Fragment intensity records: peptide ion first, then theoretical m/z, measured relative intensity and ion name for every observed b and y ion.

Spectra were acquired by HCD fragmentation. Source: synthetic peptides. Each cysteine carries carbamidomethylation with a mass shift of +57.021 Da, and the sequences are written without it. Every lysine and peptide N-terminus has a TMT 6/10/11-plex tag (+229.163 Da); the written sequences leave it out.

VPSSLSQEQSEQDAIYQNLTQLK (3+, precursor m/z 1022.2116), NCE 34
329.239 : 59 = b1
376.276 : 100 = y1
489.360 : 73 = y2
513.323 : 10 = b3
617.418 : 38 = y3
713.440 : 44 = b5
718.466 : 76 = y4
800.472 : 34 = b6
831.550 : 27 = y5
928.530 : 47 = b7
945.593 : 51 = y6
1057.573 : 49 = b8
1073.652 : 29 = y7
1185.631 : 46 = b9
1236.715 : 80 = y8
1272.663 : 22 = b10
1349.799 : 20 = y9
1401.706 : 15 = b11
1420.836 : 10 = y10
1535.863 : 11 = y11
1715.828 : 9 = b14
1828.913 : 14 = b15

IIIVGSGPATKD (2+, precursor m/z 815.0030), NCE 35
343.254 : 94 = b1
456.338 : 100 = b2
491.303 : 16 = y2
569.422 : 70 = b3
592.350 : 14 = y3
663.387 : 2 = y4
668.491 : 34 = b4
725.512 : 11 = b5
748.484 : 8 = b11(2+)
760.440 : 23 = y5
812.544 : 9 = b6
817.462 : 22 = y6
869.566 : 8 = b7
904.494 : 16 = y7
961.515 : 55 = y8
1037.656 : 3 = b9
1060.584 : 33 = y9
1173.668 : 21 = y10
1286.752 : 17 = y11

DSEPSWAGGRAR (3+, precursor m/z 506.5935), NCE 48
175.119 : 43 = y1
201.632 : 1 = y3(2+)
246.156 : 17 = y2
258.654 : 6 = y5(2+)
294.172 : 10 = y6(2+)
345.197 : 55 = b1
387.212 : 9 = y7(2+)
402.257 : 2 = y3
430.728 : 5 = y8(2+)
432.229 : 61 = b2
459.279 : 2 = y4
479.254 : 22 = y9(2+)
516.300 : 13 = y5
561.272 : 100 = b3
587.337 : 15 = y6
658.325 : 12 = b4
745.357 : 16 = b5
773.417 : 3 = y7
860.449 : 4 = y8
957.501 : 3 = y9

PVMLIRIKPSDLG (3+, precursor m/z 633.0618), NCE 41
189.123 : 19 = y2
426.291 : 68 = b2
470.304 : 35 = b6(2+)
488.235 : 48 = y5
557.332 : 100 = b3
614.385 : 23 = y9(2+)
670.416 : 90 = b4
670.927 : 10 = y10(2+)
736.447 : 23 = y11(2+)
783.500 : 26 = b5
785.981 : 23 = y12(2+)
845.493 : 32 = y6
958.577 : 13 = y7

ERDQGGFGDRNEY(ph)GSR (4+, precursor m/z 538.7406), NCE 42
175.119 : 84 = y1
258.161 : 13 = b2(2+)
262.151 : 15 = y2
315.674 : 84 = b3(2+)
319.172 : 65 = y3
359.213 : 16 = b1
379.703 : 11 = b4(2+)
436.725 : 23 = b6(2+)
449.892 : 9 = b10(3+)
481.198 : 37 = y7(2+)
487.906 : 16 = b11(3+)
510.259 : 25 = b7(2+)
530.920 : 22 = b12(3+)
538.770 : 13 = b8(2+)
562.202 : 45 = y4
567.222 : 31 = y9(2+)
596.283 : 100 = b9(2+)
630.341 : 37 = b3
659.948 : 12 = b15(3+)
669.267 : 13 = y11(2+)
691.245 : 20 = y5
697.778 : 16 = y12(2+)
805.288 : 24 = y6

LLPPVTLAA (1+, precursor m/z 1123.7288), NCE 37
343.254 : 100 = b1
456.338 : 71 = b2
553.391 : 6 = b3
571.345 : 3 = y6
668.398 : 29 = y7
749.512 : 3 = b5
850.560 : 3 = b6
963.644 : 1 = b7

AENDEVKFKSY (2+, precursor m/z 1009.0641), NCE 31
301.207 : 24 = b1
430.250 : 30 = b2
544.293 : 10 = b3
615.387 : 13 = y6(2+)
622.848 : 14 = b7(2+)
626.371 : 30 = y3
659.320 : 100 = b4
679.908 : 70 = y7(2+)
696.382 : 11 = b8(2+)
773.440 : 46 = y4
788.362 : 49 = b5
794.443 : 26 = y9(2+)
858.964 : 23 = y10(2+)
875.011 : 97 = b9(2+)
887.431 : 36 = b6
918.527 : 70 = b10(2+)
1130.697 : 47 = y5
1229.766 : 30 = y6
1244.689 : 45 = b7
1358.808 : 56 = y7
1391.757 : 24 = b8
1473.835 : 19 = y8
1587.878 : 28 = y9
1716.921 : 20 = y10

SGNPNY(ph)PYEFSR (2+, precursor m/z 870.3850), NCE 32
175.119 : 34 = y1
262.151 : 17 = y2
317.202 : 28 = b1
374.224 : 23 = b2
409.219 : 46 = y3
488.267 : 100 = b3
538.262 : 10 = y4
585.319 : 7 = b4
626.755 : 5 = y9(2+)
699.362 : 21 = b5
701.325 : 2 = y5
798.378 : 30 = y6
942.392 : 32 = b6
1041.408 : 5 = y7
1202.508 : 4 = b8
1252.503 : 25 = y9
1331.551 : 9 = b9
1366.546 : 3 = y10
1423.568 : 7 = y11
1478.619 : 2 = b10
1565.651 : 5 = b11

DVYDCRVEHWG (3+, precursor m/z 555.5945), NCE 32
262.119 : 14 = y2
345.197 : 5 = b1
399.178 : 2 = y3
444.266 : 6 = b2
472.214 : 19 = y7(2+)
519.747 : 6 = b6(2+)
569.282 : 3 = b7(2+)
607.329 : 3 = b3
627.289 : 1 = y5
633.803 : 53 = b8(2+)
702.332 : 100 = b9(2+)
722.356 : 55 = b4
1266.599 : 3 = b8

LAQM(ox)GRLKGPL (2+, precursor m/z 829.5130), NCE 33
229.155 : 8 = y2
343.254 : 100 = b1
414.291 : 66 = b2
451.758 : 3 = b6(2+)
456.813 : 3 = y6(2+)
485.324 : 12 = y7(2+)
542.350 : 33 = b3
643.434 : 25 = y4
658.390 : 9 = y10(2+)
686.929 : 44 = b8(2+)
689.385 : 6 = b4
715.439 : 31 = b9(2+)
756.518 : 25 = y5
763.966 : 12 = b10(2+)
912.619 : 4 = y6
969.641 : 18 = y7
1244.735 : 7 = y9
1315.772 : 15 = y10
1429.871 : 6 = b9

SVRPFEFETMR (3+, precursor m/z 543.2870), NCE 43
175.119 : 100 = y1
286.690 : 20 = b3(2+)
306.159 : 14 = y2
317.202 : 41 = b1
335.216 : 1 = b4(2+)
407.207 : 37 = y3
408.750 : 5 = b5(2+)
416.271 : 41 = b2
473.271 : 39 = b6(2+)
528.745 : 3 = y8(2+)
536.250 : 21 = y4
546.806 : 20 = b7(2+)
572.372 : 3 = b3
606.795 : 2 = y9(2+)
611.327 : 45 = b8(2+)
656.329 : 2 = y10(2+)
661.851 : 14 = b9(2+)
683.318 : 41 = y5
812.361 : 22 = y6
945.536 : 3 = b6
959.429 : 16 = y7
1056.482 : 34 = y8
1221.646 : 3 = b8